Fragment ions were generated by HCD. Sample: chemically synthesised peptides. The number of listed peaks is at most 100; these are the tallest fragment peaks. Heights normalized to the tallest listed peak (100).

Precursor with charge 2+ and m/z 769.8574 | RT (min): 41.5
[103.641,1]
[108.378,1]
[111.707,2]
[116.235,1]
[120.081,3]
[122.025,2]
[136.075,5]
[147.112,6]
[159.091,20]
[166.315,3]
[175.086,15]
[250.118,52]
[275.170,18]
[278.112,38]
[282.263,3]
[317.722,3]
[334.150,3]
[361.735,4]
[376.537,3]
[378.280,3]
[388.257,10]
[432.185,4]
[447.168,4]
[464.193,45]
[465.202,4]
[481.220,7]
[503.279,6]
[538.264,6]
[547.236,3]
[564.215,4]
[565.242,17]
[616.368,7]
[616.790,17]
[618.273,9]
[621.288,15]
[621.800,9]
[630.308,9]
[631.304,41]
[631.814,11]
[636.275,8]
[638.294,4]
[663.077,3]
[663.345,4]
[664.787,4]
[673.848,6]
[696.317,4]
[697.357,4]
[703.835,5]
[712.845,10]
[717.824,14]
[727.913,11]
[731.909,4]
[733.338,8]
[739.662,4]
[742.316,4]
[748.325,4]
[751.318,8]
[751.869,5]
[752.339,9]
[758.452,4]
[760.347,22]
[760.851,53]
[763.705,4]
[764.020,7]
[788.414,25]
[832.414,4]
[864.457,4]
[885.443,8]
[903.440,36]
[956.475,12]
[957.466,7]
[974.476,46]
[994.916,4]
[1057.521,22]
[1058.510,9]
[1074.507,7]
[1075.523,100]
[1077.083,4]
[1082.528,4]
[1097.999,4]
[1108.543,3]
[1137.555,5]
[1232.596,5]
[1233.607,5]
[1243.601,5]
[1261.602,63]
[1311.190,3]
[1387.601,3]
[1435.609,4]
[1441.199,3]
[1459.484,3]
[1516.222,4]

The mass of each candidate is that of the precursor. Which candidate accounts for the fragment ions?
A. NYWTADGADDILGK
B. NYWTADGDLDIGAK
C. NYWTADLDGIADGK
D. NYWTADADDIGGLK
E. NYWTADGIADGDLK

Option B: NYWTADGDLDIGAK. Matched b and y ions per candidate: 14 for A, 17 for B, 15 for C, 14 for D and 14 for E.

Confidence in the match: very strong
Assigned peaks:
147.112	y1
275.170	y3
388.257	y4
503.279	y5
616.368	y6
788.414	y8
903.440	y9
974.476	y10
1075.523	y11
538.264	y11++
1261.602	y12
631.304	y12++
712.845	y13++
278.112	b2
464.193	b3
565.242	b4
636.275	b5
956.475	y10-H2O
1057.521	y11-H2O
1058.510	y11-NH3
1243.601	y12-H2O
703.835	y13-H2O++
447.168	b3-NH3
547.236	b4-H2O
618.273	b5-H2O
250.118	a2
760.851	p-H2O++
136.075	Imm-Y
159.091	Imm-W